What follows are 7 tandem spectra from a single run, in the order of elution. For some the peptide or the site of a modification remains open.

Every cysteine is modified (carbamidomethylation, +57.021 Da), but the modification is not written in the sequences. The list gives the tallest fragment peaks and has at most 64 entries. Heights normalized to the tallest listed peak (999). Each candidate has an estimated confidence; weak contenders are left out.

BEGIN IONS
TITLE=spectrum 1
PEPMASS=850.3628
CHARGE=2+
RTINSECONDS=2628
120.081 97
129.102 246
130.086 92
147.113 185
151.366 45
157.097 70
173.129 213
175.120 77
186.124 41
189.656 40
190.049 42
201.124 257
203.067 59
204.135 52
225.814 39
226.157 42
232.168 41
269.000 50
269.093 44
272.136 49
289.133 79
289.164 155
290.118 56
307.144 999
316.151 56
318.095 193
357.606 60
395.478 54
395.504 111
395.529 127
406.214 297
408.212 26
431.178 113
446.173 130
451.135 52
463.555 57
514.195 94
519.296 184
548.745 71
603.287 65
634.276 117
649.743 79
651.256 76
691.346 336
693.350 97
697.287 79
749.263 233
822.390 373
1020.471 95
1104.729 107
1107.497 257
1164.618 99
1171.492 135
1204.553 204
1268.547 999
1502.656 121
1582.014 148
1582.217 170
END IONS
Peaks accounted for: 129.102 (y1-H2O); 130.086 (y1-NH3); 147.113 (y1); 173.129 (a2); 201.124 (b2); 203.067 (internal-SD); 289.133 (y2-H2O); 290.118 (y2-NH3); 307.144 (y2); 316.151 (b3); 318.095 (internal-SDD); 406.214 (y3); 431.178 (b4); 451.135 (internal-N[Deamidated]M[Oxidation]MG); 519.296 (y4); 691.346 (y6); 822.390 (y7); 1171.492 (y10); 1268.547 (y11)
Match: ISDDPSN[Deamidated]M[Oxidation]MGDIVCK via the M+1 peak, probability 0.70; ISDDPSNM[Oxidation]MGDIVCK via the M+2 peak, probability 0.15
Deamidation and a 13C precursor both add about 1 Da.

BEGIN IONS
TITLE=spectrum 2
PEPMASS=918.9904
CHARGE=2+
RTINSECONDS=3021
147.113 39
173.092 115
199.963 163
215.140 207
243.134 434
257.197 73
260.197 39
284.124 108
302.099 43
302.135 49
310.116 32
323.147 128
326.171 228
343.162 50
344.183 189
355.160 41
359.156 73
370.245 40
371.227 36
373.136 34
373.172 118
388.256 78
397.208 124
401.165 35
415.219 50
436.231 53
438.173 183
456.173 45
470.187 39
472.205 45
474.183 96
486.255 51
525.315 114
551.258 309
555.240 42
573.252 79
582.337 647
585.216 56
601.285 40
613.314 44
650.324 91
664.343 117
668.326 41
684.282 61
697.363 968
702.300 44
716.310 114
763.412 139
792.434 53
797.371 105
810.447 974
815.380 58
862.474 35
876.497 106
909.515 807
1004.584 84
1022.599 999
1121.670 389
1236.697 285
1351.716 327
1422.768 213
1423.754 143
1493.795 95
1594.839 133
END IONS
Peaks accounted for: 147.113 (y1); 173.092 (internal-TA); 215.140 (a2); 243.134 (b2); 260.197 (y2); 284.124 (internal-ETA-H2O); 302.099 (internal-ADD); 302.135 (internal-ETA); 310.116 (internal-N[Deamidated]GH); 323.147 (internal-GHQ); 326.171 (b3-H2O); 344.183 (b3); 359.156 (internal-TAAD); 370.245 (y3-H2O); 371.227 (y3-NH3); 373.136 (internal-AADD); 373.172 (internal-ETAA); 388.256 (y3); 397.208 (b4-H2O); 401.165 (internal-ADDV); 415.219 (b4); 436.231 (internal-GHQI); 438.173 (internal-N[Deamidated]GHQ); 486.255 (b5); 525.315 (y4); 582.337 (y5); 601.285 (b6); 697.363 (y6); 716.310 (b7); 797.371 (b8-H2O); 810.447 (y7); 815.380 (b8); 909.515 (y8); 1022.599 (y9); 1121.670 (y10); 1236.697 (y11); 1351.716 (y12); 1422.768 (y13); 1493.795 (y14); 1594.839 (y15)
Match: IETAADDVLVIN[Deamidated]GHQIK, probability 0.99

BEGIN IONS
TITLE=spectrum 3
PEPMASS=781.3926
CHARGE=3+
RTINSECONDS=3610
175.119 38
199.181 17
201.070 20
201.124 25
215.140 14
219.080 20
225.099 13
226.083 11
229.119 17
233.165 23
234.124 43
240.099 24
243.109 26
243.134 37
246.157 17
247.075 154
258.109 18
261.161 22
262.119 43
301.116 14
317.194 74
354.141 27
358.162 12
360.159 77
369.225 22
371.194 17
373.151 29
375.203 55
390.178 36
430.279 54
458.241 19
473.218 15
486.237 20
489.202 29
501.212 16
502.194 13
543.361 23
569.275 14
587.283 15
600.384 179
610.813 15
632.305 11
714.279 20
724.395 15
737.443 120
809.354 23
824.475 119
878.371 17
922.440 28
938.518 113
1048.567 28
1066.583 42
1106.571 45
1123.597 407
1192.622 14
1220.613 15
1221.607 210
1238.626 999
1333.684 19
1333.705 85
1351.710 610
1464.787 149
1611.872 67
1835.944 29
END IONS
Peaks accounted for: 175.119 (y1); 201.124 (internal-DL-CO); 215.140 (internal-LE-CO); 219.080 (a2); 225.099 (internal-SH); 229.119 (internal-DL); 233.165 (internal-FI-CO); 234.124 (internal-NF-CO); 240.099 (internal-EQ-H2O); 243.109 (internal-QN); 243.134 (internal-LE); 246.157 (y2); 247.075 (b2); 258.109 (internal-EQ); 261.161 (internal-FI); 262.119 (internal-NF); 301.116 (internal-N[Deamidated]GQ); 317.194 (y3); 358.162 (internal-DLE); 360.159 (b3); 369.225 (y7 2+); 371.194 (internal-LEQ); 375.203 (internal-NFI); 390.178 (internal-QNF); 430.279 (y4); 489.202 (b4); 543.361 (y5); 600.384 (y6); 610.813 (y12-H2O 2+); 714.279 (b6-NH3); 737.443 (y7); 824.475 (y8); 878.371 (b7); 938.518 (y9); 1066.583 (y10); 1106.571 (y11-NH3); 1123.597 (y11); 1220.613 (y12-H2O); 1221.607 (y12-NH3); 1238.626 (y12); 1333.705 (y13-H2O); 1351.710 (y13); 1464.787 (y14); 1611.872 (y15); 1835.944 (y17-H2O)
Match: MDLEQNFIIN[Deamidated]GQNSHGLIAAR, probability 0.99

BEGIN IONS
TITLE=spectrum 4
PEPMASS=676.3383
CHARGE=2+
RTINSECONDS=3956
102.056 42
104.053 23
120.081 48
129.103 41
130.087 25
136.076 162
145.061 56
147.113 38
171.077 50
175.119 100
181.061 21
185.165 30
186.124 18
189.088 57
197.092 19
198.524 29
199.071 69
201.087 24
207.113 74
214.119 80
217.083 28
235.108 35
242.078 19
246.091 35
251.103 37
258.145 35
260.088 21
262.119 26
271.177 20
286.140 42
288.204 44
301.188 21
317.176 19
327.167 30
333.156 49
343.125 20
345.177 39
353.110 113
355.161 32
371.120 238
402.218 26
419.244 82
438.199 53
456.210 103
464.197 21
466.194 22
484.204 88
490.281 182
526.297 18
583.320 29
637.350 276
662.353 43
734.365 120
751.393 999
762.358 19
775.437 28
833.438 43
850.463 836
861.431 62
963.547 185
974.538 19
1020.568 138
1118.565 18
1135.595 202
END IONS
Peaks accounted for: 102.056 (a1); 104.053 (imm(M)); 120.081 (imm(F)); 175.119 (y1); 186.124 (internal-VN-CO); 189.088 (a2); 199.071 (b2-H2O); 214.119 (internal-VN); 217.083 (b2); 242.078 (internal-SN[Deamidated]G-H2O); 260.088 (internal-SN[Deamidated]G); 262.119 (internal-NF); 271.177 (y2-NH3); 286.140 (internal-N[Deamidated]GL); 288.204 (y2); 333.156 (internal-NFA); 371.120 (b4-H2O); 402.218 (y3-NH3); 419.244 (y3); 464.197 (internal-NFAM); 484.204 (b5-H2O); 490.281 (y4); 637.350 (y5); 734.365 (y6-NH3); 751.393 (y6); 833.438 (y7-NH3); 850.463 (y7); 963.547 (y8); 1020.568 (y9); 1118.565 (y10-NH3); 1135.595 (y10)
Match: ESN[Deamidated]GLVNFAMLR, probability 0.99

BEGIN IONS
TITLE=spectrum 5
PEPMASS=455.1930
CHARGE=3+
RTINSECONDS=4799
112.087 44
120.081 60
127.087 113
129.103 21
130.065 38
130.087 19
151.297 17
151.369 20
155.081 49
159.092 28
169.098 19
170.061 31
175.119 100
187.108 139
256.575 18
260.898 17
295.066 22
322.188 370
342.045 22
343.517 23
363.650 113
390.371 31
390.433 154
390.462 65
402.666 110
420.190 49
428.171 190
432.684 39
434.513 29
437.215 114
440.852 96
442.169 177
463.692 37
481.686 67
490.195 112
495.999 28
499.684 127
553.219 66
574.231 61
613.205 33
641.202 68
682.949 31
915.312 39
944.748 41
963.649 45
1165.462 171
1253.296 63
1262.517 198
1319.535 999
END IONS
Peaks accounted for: 112.087 (imm(R-NH3)); 120.081 (imm(F)); 159.092 (imm(W)); 175.119 (y1); 322.188 (y2); 420.190 (y3-NH3); 432.684 (y6 2+); 437.215 (y3); 481.686 (y7-NH3 2+); 490.195 (y7 2+); 574.231 (y8-H2O 2+); 1165.462 (y8); 1262.517 (y9)
Match: TPWDFLEDFR and a calcium ion in place of two protons (+37.947 Da), position not fixed by the fragments, probability 0.90

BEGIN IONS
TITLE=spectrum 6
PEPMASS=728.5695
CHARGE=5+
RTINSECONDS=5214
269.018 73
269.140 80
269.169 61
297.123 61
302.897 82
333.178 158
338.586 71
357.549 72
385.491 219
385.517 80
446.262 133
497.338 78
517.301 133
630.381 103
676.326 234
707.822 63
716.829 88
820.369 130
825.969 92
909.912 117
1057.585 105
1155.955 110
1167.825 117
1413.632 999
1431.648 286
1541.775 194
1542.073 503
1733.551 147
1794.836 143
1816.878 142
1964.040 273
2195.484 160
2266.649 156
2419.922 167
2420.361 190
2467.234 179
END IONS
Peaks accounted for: 333.178 (y3); 446.262 (y4); 517.301 (y5); 630.381 (y6); 707.822 (b13-NH3 2+); 820.369 (b15-H2O 2+); 1057.585 (y10); 1413.632 (b13-H2O); 1431.648 (b13); 1964.040 (y18-NH3)
Match: EAADAYHHAHTLNPEQGLFVLHEANELLALGEK via the M+1 peak, probability 0.60

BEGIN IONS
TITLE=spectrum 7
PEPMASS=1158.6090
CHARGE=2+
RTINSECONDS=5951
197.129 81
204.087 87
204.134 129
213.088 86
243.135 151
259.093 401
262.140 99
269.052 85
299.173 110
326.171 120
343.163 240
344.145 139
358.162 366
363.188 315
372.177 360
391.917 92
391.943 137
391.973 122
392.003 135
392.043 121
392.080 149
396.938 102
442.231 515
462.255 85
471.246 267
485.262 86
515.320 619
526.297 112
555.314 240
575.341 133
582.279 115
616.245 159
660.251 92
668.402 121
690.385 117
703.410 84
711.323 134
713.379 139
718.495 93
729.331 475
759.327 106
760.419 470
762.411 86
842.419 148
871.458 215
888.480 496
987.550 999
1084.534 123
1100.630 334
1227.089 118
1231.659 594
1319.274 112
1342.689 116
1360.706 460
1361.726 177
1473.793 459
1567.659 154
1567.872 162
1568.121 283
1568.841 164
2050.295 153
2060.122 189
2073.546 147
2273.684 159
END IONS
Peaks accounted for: 243.135 (internal-EI); 259.093 (b2); 262.140 (y2); 299.173 (internal-VQA); 358.162 (internal-IDE); 363.188 (y3); 372.177 (b3); 462.255 (y4); 471.246 (internal-EIID); 485.262 (b4); 575.341 (y5); 582.279 (b5-H2O); 711.323 (b6-H2O); 729.331 (b6); 760.419 (y7); 842.419 (b7); 871.458 (y8-NH3); 888.480 (y8); 987.550 (y9); 1084.534 (b9); 1100.630 (y10); 1231.659 (y11); 1342.689 (y12-H2O); 1360.706 (y12); 1473.793 (y13)
Match: EEIIDELLEMLVQANLVTDK via the M+1 peak, probability 0.99

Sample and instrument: Conditions of this sample: organism: Treponema phagedenis; material: cell pellet. Enzyme: trypsin. Tandem mass spectra were obtained on Q Exactive.